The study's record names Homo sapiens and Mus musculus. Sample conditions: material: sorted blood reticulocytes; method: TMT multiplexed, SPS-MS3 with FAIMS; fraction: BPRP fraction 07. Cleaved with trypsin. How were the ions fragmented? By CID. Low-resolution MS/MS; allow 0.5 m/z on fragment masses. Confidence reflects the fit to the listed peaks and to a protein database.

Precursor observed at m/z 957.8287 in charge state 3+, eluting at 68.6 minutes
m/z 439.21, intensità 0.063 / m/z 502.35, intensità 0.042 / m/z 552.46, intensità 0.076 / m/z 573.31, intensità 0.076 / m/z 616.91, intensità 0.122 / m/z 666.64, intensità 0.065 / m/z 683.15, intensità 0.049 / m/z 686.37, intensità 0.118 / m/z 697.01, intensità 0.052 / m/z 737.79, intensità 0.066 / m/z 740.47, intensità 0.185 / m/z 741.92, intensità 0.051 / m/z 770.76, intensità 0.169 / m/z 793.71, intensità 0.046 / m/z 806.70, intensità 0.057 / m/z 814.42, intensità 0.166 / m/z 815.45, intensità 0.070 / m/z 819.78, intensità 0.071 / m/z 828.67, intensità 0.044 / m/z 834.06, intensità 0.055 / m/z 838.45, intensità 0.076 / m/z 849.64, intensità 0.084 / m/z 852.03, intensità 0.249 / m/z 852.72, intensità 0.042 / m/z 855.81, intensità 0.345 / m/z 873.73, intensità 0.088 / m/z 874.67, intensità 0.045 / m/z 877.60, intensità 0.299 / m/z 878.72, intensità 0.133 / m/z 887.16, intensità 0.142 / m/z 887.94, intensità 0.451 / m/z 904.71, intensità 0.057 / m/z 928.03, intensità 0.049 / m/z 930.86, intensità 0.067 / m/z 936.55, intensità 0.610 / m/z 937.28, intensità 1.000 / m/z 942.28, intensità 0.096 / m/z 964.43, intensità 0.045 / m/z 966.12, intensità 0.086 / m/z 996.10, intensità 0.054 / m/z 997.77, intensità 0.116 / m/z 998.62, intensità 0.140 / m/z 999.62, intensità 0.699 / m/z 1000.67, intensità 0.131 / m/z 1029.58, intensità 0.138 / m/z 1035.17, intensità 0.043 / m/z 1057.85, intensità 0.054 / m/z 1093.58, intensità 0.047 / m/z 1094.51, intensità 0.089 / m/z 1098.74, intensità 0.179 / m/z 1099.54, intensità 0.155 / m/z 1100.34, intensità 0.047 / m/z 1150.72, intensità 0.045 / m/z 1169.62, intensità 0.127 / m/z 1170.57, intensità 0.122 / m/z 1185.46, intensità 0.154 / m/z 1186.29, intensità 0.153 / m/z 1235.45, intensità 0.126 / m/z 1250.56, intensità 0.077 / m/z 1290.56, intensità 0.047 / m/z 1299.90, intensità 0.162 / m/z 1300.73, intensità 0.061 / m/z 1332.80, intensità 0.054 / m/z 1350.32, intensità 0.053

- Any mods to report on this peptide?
  Yes, namely a TMT 6/10/11-plex tag on the N-terminus, carbamidomethylation on C10 and oxidation on M11.

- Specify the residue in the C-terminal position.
  That is arginine (R).

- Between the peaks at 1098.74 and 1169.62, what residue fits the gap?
  Between the peaks lies a gap of 70.88, matching alanine (A), for which the residue mass is 71.04.

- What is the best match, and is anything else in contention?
  1) [+229.1629]-VGQILHPEEC[+57.0215]M[+15.9949]YAVGQGALAVEVR (99%)

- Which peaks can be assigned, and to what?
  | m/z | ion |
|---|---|
| 937.28 | b14²⁺ |
| 999.62 | y10 |
| 877.60 | b6 |
| 852.03 | b12²⁺ |
| 740.47 | b5 or y14²⁺ |
| 1098.74 | y11 |
| 814.42 | y8 |
| 1299.90 | b22²⁺ |
| 1099.54 | y11 isotope |
| 1185.46 | b20²⁺ |
| 1029.58 | b16²⁺ |
| 878.72 | b6 isotope |
| 1000.67 | y10 isotope |
| 1169.62 | y12 |
| 1235.45 | b21²⁺ |
| 616.91 | b9²⁺ |
| 686.37 | y6 |
| 997.77 | y18²⁺ |
| 552.46 | b8²⁺ |
| 573.31 | y5 |
| 815.45 | y8 isotope |
| 439.21 | b6²⁺ |
| 1332.80 | y13 |
| 697.01 | b10²⁺ |
| 928.03 | b14-H2O²⁺ |
| 1093.58 | b18²⁺ |
| 502.35 | y4 |